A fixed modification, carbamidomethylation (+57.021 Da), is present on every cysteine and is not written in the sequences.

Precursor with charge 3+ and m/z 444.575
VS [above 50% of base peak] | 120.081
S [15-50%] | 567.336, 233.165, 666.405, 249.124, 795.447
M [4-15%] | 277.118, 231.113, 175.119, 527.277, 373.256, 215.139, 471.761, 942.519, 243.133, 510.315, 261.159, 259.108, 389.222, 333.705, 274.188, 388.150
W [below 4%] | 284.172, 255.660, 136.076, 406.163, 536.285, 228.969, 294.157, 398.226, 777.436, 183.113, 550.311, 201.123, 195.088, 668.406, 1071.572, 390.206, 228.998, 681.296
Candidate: FLEFDVGHIVR - 99%
Elemental formula: C63H94N16O16 | Backbone bonds with an ion: 5 of 10 | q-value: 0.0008 | Observed mass: 1330.703 Da | Residues whose order the peaks leave open: F1-L2, D5-I9
Fragment ions: y1 175.119 | y2 274.188 | y7 795.447 | y7^2 398.226 | y8 942.519 | y8^2 471.761 | y9 1071.572 | y9^2 536.285 | b2 261.159 | b3 390.206 | y7-H2O 777.436 | y7-H2O^2 389.222 | y9-H2O^2 527.277 | a2 233.165 | int. GH 195.088 | int. LE-CO 215.139 | int. LE 243.133 | int. EF-CO 249.124 | int. EF-H2O 259.108 | int. EF 277.118 | int. VGH 294.157 | imm F 120.081

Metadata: Recorded for this sample: organism: Metallosphaera javensis and Candidatus Micrarchaeota ARM-1; material: whole cells; treatment: co-culture with symbiont ARM-1. Protease for the digest: trypsin. Acquisition details: instrument Orbitrap Exploris 480, fragmentation HCD.